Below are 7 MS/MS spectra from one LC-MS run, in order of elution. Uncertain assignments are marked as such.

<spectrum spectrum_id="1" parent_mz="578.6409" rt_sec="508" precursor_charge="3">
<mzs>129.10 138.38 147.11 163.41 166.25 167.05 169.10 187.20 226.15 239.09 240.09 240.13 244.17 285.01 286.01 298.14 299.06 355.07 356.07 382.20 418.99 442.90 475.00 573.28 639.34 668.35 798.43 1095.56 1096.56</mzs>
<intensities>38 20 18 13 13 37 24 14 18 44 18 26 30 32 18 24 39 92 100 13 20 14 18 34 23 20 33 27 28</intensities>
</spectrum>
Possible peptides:
#1 KEAAPAAPAEPKPAEEK | probable, 90%
Formula: C76H124N20O26; From protein: Elongation factor 1-gamma (ASPBRDRAFT_132450, A0A1L9UBW1); Protein positions: 230-246; Organism: Aspergillus brasiliensis; Precursor neutral mass: 1732.901 Da
Peak assignments: 129.10 (y1-H2O) | 147.11 (y1) | 240.13 (b2-H2O) | 573.28 (y5) | 639.34 (b7) | 798.43 (y7) | 1095.56 (y10) | 1096.56 (y10 13C)

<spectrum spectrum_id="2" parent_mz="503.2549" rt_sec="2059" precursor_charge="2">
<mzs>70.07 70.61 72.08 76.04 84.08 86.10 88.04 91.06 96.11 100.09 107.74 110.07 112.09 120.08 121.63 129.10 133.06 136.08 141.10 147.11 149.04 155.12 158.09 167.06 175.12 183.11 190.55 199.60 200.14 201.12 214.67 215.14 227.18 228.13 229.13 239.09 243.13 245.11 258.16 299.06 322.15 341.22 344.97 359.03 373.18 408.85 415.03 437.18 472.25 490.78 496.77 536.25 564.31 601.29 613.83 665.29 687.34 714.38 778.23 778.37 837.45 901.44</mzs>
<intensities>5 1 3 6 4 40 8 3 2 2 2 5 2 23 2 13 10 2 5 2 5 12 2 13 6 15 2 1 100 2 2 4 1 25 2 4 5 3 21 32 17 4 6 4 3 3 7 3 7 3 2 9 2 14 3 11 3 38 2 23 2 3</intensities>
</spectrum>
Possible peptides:
#1 NILEVDM[+15.9949]R | confident, 99%
Formula: C41H72N12O15S; From protein: Hyaluronan/mRNA-binding protein domain-containing protein (ASPBRDRAFT_51804, A0A1L9UWQ5); Protein positions: 235-242; Organism: Aspergillus brasiliensis; Precursor neutral mass: 1004.495 Da
Peak assignments: 72.08 (immonium V) | 86.10 (immonium L/I) | 88.04 (immonium D) | 112.09 (immonium R-NH3) | 158.09 (y1-NH3) | 175.12 (y1) | 200.14 (a2) | 215.14 (int(LE-CO)) | 227.18 (int(IL)) | 228.13 (b2) | 243.13 (int(LE)) | 258.16 (y2-CH4SO) | 322.15 (y2) | 341.22 (b3) | 373.18 (y3-CH4SO) | 437.18 (y3) | 472.25 (y4-CH4SO) | 536.25 (y4) | 601.29 (y5-CH4SO) | 665.29 (y5) | 714.38 (y6-CH4SO) | 778.37 (y6)

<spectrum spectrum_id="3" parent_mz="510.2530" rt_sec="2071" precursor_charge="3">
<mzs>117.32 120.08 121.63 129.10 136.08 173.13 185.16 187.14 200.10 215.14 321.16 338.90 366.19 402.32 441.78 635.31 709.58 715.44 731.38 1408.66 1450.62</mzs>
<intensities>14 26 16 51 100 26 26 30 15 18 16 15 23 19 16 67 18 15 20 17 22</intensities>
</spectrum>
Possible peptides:
#1 VRYSEYPEINMK | possible, 60%
#2 other | possible, 40%
Precursor neutral mass: 1527.737 Da
Peak assignments: 120.08 (b2-NH3++) | 129.10 (y1-H2O) | 136.08 (immonium Y) | 366.19 (y6++) | 635.31 (b5) | 731.38 (y6)

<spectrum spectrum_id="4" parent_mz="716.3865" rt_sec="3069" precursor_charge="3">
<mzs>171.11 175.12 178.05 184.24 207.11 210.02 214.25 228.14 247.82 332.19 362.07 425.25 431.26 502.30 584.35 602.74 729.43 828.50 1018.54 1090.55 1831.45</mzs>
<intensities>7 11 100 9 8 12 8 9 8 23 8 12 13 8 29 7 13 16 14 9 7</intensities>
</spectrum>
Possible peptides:
#1 RSQLVFGTEAETVQVAVGQK | probable, 90%
Formula: C93H155N27O31; From protein: NTF2 domain-containing protein (ASPBRDRAFT_130826, A0A1L9UCL0); Protein positions: 87-106; Organism: Aspergillus brasiliensis; Precursor neutral mass: 2146.138 Da
Peak assignments: 332.19 (y3) | 431.26 (y4) | 502.30 (y5) | 584.35 (b5) | 729.43 (y7) | 828.50 (y8) | 1018.54 (b9)

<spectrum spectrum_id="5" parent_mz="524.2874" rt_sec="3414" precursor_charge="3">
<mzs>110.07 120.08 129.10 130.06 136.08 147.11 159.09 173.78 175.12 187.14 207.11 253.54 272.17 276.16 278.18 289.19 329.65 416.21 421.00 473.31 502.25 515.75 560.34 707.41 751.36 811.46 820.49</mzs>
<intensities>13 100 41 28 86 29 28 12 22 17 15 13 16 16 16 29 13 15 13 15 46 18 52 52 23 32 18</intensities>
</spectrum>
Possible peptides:
#1 AKDTATYLFSAIAAK | confident, 99%
Formula: C72H115N17O22; From protein: Importin N-terminal domain-containing protein (ASPBRDRAFT_132044, A0A1L9UC04); Protein positions: 421-435; Organism: Aspergillus brasiliensis; Precursor neutral mass: 1569.840 Da
Peak assignments: 120.08 (immonium F) | 129.10 (y1-H2O) | 136.08 (immonium Y) | 147.11 (y1) | 289.19 (y3) | 416.21 (b4) | 473.31 (y5) | 560.34 (y6) | 707.41 (y7) | 751.36 (b7) | 820.49 (y8)

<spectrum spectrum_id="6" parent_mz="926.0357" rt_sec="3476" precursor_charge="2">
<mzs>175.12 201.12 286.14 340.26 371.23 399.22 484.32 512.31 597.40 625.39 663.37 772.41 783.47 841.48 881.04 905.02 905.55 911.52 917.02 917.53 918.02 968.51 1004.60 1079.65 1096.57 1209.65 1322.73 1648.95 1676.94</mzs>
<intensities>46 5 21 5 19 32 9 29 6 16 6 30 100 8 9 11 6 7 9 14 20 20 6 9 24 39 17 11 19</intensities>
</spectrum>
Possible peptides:
#1 IGDILILQGRPC[+57.0215]QVIR | probable, 90%
Formula: C81H143N25O22S; From protein: Translation initiation factor 5A-like N-terminal domain-containing protein (ASPBRDRAFT_29489, A0A1L9ULJ6); Protein positions: 403-418; Organism: Aspergillus brasiliensis; Precursor neutral mass: 1850.057 Da
Peak assignments: 175.12 (y1) | 286.14 (b3) | 371.23 (a4) | 399.22 (b4) | 512.31 (b5) | 597.40 (a6) | 625.39 (b6) | 772.41 (y6) | 783.47 (y13++) | 905.55 (b9-H2O) | 917.02 (precursor-H2O++) | 917.53 (precursor-NH3++) | 918.02 (precursor-NH3++ 13C) | 968.51 (y8-NH3) | 1079.65 (b10) | 1096.57 (y9-NH3) | 1209.65 (y10-NH3) | 1322.73 (y11-NH3) | 1648.95 (a15) | 1676.94 (b15)

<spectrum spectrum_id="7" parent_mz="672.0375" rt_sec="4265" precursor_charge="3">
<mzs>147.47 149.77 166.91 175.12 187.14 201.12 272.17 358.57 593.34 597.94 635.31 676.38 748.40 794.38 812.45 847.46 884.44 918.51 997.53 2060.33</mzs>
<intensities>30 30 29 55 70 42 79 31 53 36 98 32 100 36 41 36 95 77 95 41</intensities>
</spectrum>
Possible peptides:
#1 LTAERPDTIVAVLC[+57.0215]GAVTK | probable, 90%
Formula: C87H152N24O28S; From protein: Uncharacterized protein (ASPBRDRAFT_341015, A0A1L9U753); Protein positions: 558-576; Organism: Aspergillus brasiliensis; Precursor neutral mass: 2013.091 Da
Peak assignments: 187.14 (a2) | 201.12 (y4-NH3++) | 635.31 (y6) | 748.40 (y7) | 847.46 (y8) | 884.44 (b8) | 918.51 (y9) | 997.53 (b9)

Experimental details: The sample was sourced from Aspergillus brasiliensis CBS 101740. Recorded for this sample: strain: CBS 101740; material: conidia; treatment: untreated control; dose: 0 J/cm2. Enzyme used for proteolysis: trypsin. Tandem mass spectra were obtained on Q Exactive HF.